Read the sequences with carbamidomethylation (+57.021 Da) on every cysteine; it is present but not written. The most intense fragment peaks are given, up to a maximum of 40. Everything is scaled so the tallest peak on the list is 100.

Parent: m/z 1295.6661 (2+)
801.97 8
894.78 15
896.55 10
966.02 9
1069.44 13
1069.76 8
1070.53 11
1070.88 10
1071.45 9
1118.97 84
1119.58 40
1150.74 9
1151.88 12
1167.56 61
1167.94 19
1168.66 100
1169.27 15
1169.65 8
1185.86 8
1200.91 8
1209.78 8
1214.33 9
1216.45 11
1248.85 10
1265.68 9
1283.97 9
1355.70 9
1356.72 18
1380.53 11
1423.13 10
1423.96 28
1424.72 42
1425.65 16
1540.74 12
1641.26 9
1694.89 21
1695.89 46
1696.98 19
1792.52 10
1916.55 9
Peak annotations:
| m/z | ion |
|---|---|
| 1070.88 | y10 |
| 1167.56 | y11 |
| 1355.70 | y13 |
| 1694.89 | y16 |
| 1069.76 | y20++ |
| 1118.97 | y21++ |
| 896.55 | b9 |
| 1423.96 | b14 |
| 1150.74 | y11-NH3 |
Likeliest peptide: AALVPGNCLPLEGMPPGTVINNVEK
Confidence in the match: 90%
Modified residues: only the fixed ones | Formula: C113H188N30O35S2 | Theoretical neutral mass: 2589.3295 Da | Error: -4.6 ppm | Matched intensity: 31% | Backbone bonds with an ion: 6 of 24 | Protein's organism: Prymnesium parvum | Neutral mass: 2589.318 Da | Residues the ladder does not order: A1-V4, G6-L9, P10-E12, G13-M14, P16-K25

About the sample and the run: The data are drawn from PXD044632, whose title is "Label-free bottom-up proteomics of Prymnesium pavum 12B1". The sample originates from Prymnesium parvum. Protease used: trypsin. Which instrument and fragmentation? Orbitrap Fusion and CID. Fragment tolerance: 0.5 m/z.